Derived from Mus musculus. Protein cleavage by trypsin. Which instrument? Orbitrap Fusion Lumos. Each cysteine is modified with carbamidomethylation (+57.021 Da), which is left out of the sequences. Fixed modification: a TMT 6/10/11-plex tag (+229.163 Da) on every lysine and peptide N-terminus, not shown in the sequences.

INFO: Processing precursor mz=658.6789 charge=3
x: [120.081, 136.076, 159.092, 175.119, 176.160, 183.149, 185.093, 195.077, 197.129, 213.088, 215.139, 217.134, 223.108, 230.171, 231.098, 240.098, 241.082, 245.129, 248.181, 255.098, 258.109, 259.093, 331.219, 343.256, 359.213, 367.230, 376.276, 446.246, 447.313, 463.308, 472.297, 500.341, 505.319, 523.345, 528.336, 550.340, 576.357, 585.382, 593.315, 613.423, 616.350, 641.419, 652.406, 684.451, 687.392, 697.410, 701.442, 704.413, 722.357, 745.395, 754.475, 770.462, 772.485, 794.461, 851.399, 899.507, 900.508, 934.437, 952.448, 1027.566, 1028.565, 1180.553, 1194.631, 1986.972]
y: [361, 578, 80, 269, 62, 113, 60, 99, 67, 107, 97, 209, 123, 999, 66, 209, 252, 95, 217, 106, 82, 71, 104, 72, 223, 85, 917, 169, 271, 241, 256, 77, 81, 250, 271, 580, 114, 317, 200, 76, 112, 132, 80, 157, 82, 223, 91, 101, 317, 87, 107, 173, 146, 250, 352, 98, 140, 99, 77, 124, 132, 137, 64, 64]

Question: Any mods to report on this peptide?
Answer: Nope.

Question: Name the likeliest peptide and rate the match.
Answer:
1. ESFEETLDPFSSK: 99%

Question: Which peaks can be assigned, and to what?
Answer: [(120.081, "immonium F"), (230.171, "intact tag"), (331.219, "a_1"), (359.213, "b_1"), (376.276, "y_1"), (446.246, "b_2"), (463.308, "y_2"), (550.340, "y_3"), (593.315, "b_3"), (697.410, "y_4"), (722.357, "b_4"), (794.461, "y_5"), (851.399, "b_5"), (934.437, "b_6-H2O"), (952.448, "b_6"), (1180.553, "b_8")]
Likely co-fragmented peptide: IGQLEEQLEQEAK, 3+, precursor 658.37. Ions: y_2 447.313, b_3 528.336, y_3 576.357, b_4 641.419, y_4 704.413, b_5 770.462, b_6 899.507, b_7 1027.566